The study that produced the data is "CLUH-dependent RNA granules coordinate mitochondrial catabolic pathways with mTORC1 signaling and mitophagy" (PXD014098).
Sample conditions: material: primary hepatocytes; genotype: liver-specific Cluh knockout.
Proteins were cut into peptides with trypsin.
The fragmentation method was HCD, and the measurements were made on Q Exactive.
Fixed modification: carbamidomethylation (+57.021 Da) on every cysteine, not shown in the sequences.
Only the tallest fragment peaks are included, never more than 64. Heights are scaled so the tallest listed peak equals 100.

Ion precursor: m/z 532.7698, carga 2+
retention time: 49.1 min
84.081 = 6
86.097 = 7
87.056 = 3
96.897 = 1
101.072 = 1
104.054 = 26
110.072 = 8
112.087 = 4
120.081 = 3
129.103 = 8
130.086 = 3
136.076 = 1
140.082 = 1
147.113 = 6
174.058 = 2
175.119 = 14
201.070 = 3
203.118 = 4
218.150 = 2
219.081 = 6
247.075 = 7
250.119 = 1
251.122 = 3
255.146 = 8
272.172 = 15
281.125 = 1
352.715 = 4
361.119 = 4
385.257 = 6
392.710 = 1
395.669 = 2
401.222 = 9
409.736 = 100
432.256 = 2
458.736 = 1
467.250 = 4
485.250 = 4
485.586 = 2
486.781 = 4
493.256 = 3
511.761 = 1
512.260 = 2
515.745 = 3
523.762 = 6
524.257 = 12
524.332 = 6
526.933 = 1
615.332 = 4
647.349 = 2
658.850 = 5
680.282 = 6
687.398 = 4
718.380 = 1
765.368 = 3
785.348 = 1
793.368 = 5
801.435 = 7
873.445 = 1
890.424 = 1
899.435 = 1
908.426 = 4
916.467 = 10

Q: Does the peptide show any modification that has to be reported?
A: No modification to report.

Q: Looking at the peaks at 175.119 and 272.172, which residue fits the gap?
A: With a residue mass of 97.053, proline (P) matches the gap of 97.053.

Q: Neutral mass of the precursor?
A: Neutral mass: 1063.525 Da; formula: (m/z − 1.00728) × 2.

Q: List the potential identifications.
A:
1) MDNYRIPR, 99%

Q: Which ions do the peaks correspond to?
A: L/I immonium 86.097, N immonium 87.056, M immonium 104.054, R-NH3 immonium 112.087, Y immonium 136.076, y1 175.119, a2 219.081, b2 247.075, y2-NH3 255.146, y2 272.172, y5++ 352.715, b3 361.119, y3 385.257, y6-NH3++ 401.222, y6++ 409.736, y7-NH3++ 458.736, y7++ 467.250, parent-H2O++ 523.762, parent-NH3++ 524.257, y4-NH3 524.332, b5 680.282, y5-NH3 687.398, a6 765.368, b6 793.368, y6-NH3 801.435, b7 890.424, y7-NH3 916.467